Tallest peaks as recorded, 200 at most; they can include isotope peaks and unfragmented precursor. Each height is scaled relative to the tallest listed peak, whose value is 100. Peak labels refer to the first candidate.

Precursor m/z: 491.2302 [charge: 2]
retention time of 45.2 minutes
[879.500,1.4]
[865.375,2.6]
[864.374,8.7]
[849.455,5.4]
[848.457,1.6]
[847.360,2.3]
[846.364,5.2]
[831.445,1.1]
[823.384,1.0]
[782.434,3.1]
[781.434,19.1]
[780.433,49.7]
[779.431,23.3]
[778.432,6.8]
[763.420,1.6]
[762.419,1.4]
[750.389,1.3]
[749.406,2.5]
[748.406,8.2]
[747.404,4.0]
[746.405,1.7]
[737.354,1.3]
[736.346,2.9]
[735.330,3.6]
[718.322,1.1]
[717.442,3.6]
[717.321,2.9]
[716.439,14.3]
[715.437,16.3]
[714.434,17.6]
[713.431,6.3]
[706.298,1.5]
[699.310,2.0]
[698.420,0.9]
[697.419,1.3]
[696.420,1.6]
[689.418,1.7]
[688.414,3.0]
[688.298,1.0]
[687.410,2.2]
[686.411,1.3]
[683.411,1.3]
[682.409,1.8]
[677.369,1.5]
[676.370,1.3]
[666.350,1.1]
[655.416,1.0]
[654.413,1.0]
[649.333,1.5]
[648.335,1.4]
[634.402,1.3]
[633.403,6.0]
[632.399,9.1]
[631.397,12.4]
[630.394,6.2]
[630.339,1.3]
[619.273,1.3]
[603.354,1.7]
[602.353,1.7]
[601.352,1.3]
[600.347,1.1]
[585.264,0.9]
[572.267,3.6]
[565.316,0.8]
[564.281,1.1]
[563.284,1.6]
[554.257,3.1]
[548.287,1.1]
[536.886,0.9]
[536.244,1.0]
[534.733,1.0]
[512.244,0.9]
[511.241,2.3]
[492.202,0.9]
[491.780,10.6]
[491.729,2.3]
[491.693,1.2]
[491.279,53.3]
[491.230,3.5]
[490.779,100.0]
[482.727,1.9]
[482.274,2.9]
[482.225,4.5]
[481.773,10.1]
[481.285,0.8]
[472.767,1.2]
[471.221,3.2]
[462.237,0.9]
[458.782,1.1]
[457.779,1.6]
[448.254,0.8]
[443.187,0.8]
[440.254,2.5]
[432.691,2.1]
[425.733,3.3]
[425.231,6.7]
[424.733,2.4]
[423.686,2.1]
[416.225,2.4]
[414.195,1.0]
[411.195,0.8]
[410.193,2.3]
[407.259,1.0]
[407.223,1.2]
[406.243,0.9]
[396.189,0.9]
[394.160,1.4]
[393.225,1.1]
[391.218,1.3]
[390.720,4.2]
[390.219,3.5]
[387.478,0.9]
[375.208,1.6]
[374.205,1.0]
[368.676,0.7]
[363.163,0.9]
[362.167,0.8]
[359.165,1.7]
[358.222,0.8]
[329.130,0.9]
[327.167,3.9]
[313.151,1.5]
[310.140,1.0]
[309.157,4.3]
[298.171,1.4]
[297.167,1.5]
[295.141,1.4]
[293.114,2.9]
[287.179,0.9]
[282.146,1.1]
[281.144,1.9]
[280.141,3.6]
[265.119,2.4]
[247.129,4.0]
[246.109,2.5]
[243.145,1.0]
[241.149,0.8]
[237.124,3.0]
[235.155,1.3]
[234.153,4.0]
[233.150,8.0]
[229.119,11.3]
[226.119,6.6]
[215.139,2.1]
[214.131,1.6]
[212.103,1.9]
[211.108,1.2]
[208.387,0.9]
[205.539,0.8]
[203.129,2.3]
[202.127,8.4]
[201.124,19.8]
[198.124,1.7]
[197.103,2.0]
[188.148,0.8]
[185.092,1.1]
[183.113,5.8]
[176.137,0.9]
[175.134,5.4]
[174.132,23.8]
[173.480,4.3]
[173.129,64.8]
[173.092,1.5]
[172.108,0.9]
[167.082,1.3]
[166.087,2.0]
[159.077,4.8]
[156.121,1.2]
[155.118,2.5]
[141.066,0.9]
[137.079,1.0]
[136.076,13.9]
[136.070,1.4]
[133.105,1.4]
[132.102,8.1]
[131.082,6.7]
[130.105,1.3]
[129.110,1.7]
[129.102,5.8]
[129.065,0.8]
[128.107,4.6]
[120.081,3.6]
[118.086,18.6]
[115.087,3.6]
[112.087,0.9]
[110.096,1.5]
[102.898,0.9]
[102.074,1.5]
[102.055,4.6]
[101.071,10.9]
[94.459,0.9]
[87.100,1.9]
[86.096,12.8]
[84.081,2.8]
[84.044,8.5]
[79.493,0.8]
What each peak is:
mz,ion
84.044,immonium E-H2O
101.071,immonium Q
102.055,immonium E
102.074,immonium Q M+1
118.086,y1
131.082,a2
136.076,immonium Y
137.079,immonium Y M+1
141.066,b2-H2O
159.077,b2
229.119,y2-H2O
246.109,b3
247.129,y2
410.193,y3
411.195,y3 M+1
471.221,b5
482.225,parent-H2O++
482.727,parent-H2O++ M+1
491.230,parent++
491.729,parent++ M+1
511.241,y4
512.244,y4 M+1
554.257,b6-H2O
572.267,b6
717.321,b7-H2O
718.322,b7-H2O M+1
735.330,b7
736.346,y6
737.354,y6 M+1
823.384,y7
846.364,b8-H2O
847.360,b8-H2O M+1
864.374,b8
865.375,b8 M+1
Best hit: SASPQTYEV
How sure: 99%
Mods: none
Matched intensity: 16%
Protein match: Treslin (TICRR, Q7Z2Z1)
Organism: Homo sapiens

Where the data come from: The sample material stems from Homo sapiens. Sample conditions: run type: fraction series; strain: SK-N-MC expressing HLA-A*02:01; material: cells; health: Ewing sarcoma; treatment: interferon gamma; dose: 100 IU/mL; time: 24 h; extract: HLA class I peptides (bb7.2 immunoprecipitation); fraction: 2. Take into account that no protease digestion was applied to these peptides. The mass spectrometer used was Orbitrap Fusion, with HCD as the fragmentation method.